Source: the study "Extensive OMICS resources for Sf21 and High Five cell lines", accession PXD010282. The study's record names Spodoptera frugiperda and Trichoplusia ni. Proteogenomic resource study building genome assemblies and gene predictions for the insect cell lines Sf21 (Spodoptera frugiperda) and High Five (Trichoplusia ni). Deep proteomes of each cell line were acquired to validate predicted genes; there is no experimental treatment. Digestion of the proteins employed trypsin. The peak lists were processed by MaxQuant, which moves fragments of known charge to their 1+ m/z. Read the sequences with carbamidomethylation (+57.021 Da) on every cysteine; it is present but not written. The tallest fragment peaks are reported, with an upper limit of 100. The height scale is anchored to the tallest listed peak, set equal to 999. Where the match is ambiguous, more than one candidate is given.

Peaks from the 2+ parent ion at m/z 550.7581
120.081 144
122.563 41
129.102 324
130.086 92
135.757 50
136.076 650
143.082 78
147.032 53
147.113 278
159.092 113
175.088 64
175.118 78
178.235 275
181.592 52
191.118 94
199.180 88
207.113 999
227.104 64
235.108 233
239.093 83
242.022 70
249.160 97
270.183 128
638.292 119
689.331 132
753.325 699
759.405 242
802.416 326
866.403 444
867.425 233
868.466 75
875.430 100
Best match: AYLDSM(+15.99)WAK
Match confidence: 98%
Modified residues: oxidation on M6
Elemental formula: C50H73N11O15S
Calculated mass: 1099.5008 Da
Matched intensity: 61%
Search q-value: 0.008
From protein: Ribonuclease P/MRP protein subunit POP5 (LOC113491753, A0A7E5V8U4)
Position in protein: 118-126
Organism: Trichoplusia ni
Stretches of unproven order: A1-Y2, S5-A8
Ion assignments: 129.102: y1-H2O | 130.086: y1-NH3 | 136.076: Y immonium | 147.113: y1 | 159.092: W immonium | 207.113: a2 | 235.108: b2 | 638.292: y5 | 753.325: y6 | 866.403: y7